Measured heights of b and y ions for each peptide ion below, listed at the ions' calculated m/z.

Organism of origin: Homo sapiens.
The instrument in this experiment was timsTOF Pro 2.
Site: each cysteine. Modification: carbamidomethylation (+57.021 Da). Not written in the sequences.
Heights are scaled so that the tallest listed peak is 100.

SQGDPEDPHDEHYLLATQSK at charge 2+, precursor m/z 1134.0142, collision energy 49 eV
362.203 33 y3
388.146 100 b4
463.251 54 y4
485.199 55 b5
534.288 80 y5
614.242 22 b6
647.372 45 y6
729.269 93 b7
760.456 45 y7
923.520 96 y8

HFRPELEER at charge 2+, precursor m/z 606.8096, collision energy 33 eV
285.135 72 b2
304.162 100 y2
441.236 44 b3
538.288 37 b4
546.288 64 y4
667.331 69 b5
675.331 35 y5
772.384 70 y6
780.415 38 b6
909.458 61 b7
928.485 25 y7
1038.500 45 b8
1075.553 51 y8

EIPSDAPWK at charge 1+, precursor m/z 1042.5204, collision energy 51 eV
333.192 46 y2
430.245 100 y3
501.282 95 y4
616.309 86 y5
913.478 66 y8

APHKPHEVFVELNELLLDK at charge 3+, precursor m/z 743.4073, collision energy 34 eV
262.140 88 y2
266.156 40 b5^2
375.224 39 y3
399.206 34 b7^2
448.741 41 b8^2
488.308 47 y4
522.275 84 b9^2
571.809 100 b10^2
601.392 34 y5
636.330 60 b11^2
692.872 60 b12^2
730.435 49 y6
749.894 35 b13^2
797.405 26 b7
814.415 37 b14^2
844.477 49 y7
870.957 55 b15^2
896.474 36 b8
897.985 46 y15^2
927.499 26 b16^2
957.562 27 y8
962.033 57 y16^2
984.041 44 b17^2
1030.562 51 y17^2
1043.542 8 b9
1086.604 34 y9
1185.672 42 y10
1332.741 9 y11

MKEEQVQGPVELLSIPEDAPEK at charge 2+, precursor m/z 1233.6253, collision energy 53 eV
444.245 100 y4
785.368 76 y7
930.435 95 b8
985.484 93 y9
1098.568 54 y10
1211.652 7 y11
1593.837 60 y15

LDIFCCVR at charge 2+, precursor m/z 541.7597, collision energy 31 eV
229.118 30 b2
342.202 39 b3
434.218 36 y3
594.249 100 y4
741.317 68 y5
854.401 26 y6
908.400 12 b7
969.428 7 y7

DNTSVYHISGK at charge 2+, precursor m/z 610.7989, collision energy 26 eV
331.125 58 b3
541.309 52 y5
704.373 37 y6
803.441 31 y7
817.348 46 b7
890.473 39 y8
930.432 83 b8
991.521 100 y9

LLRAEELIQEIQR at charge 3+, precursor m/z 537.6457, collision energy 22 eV
292.182 52 b5^2
337.185 59 y5^2
356.703 46 b6^2
393.727 51 y6^2
450.269 41 y7^2
469.787 39 b8^2
579.312 24 y9^2
583.356 33 b5
673.363 100 y5
712.399 18 b6
786.447 65 y6
825.483 3 b7
899.531 39 y7
938.567 22 b8
1028.573 19 y8

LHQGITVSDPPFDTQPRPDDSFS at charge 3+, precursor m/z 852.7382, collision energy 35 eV
436.230 87 b4
460.709 83 y8^2
476.248 100 b9^2
524.775 72 b10^2
549.314 68 b5
575.262 72 y10^2
650.362 61 b6
749.430 61 b7
754.836 54 y13^2
754.873 62 b14^2
803.363 99 y14^2
818.902 62 b15^2
836.462 91 b8
904.392 66 y16^2
920.411 67 y8
951.489 72 b9
1048.542 56 b10
1149.517 46 y10
1153.532 34 y21^2
1264.544 43 y11
1292.663 73 b12

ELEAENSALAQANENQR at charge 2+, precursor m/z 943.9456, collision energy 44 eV
572.256 59 b5
731.343 100 y6
844.368 39 b8
859.402 45 y7
930.439 28 y8
1028.490 28 b10
1043.523 43 y9
1114.560 28 y10
1201.592 24 y11
1515.715 38 y14